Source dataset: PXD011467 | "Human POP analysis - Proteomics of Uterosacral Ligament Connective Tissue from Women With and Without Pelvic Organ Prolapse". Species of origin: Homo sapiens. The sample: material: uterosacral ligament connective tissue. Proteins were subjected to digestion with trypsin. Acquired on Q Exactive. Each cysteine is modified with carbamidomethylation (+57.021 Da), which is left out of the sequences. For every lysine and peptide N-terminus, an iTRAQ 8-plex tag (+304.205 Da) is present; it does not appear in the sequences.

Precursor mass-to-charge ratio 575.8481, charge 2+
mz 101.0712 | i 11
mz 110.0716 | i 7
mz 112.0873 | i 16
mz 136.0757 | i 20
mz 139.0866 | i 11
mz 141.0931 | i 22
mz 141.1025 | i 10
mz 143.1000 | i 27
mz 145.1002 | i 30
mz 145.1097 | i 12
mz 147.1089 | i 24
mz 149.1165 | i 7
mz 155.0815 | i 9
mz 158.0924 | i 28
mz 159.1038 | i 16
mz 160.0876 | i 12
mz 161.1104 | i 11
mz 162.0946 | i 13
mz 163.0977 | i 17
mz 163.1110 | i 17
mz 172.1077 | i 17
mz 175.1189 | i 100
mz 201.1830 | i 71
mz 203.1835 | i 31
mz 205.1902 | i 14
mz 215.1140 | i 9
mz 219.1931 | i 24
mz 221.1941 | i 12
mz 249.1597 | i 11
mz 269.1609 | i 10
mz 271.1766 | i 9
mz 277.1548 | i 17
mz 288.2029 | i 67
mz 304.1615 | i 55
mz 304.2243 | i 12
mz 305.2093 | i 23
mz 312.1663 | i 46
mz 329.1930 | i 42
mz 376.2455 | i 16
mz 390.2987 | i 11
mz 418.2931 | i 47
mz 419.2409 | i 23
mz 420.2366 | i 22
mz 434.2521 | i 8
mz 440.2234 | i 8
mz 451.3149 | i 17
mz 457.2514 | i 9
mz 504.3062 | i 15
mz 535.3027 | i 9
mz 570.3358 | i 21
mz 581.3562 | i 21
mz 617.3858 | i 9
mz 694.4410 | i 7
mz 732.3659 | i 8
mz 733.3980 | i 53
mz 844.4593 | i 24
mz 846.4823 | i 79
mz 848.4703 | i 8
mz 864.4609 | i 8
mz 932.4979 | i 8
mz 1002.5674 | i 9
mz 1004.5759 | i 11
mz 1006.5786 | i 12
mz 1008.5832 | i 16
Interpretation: IYLQPGR
Confidence: high
PTMs: only the fixed ones | Chemical formula: C46[13C]7H87N14[15N]O13 | Calculated monoisotopic mass: 1149.6813 Da | Precursor mass error: +0.3 ppm | Intensity explained: 34% | Bonds covered: 5 of 6 | Taxon: Homo sapiens | Measured neutral mass: 1149.682 Da | Residues whose order the peaks leave open: P5-G6
Interpreted peaks:
101.0712 imm. Q
112.0873 imm. R-NH3
136.0757 imm. Y
158.0924 y_1-NH3
175.1189 y_1
215.1140 y_2-NH3
277.1548 y_5-NH3²⁺
312.1663 y_3-NH3
329.1930 y_3
390.2987 a_1
418.2931 b_1
440.2234 y_4-NH3
457.2514 y_4
570.3358 y_5
581.3562 b_2
694.4410 b_3
733.3980 y_6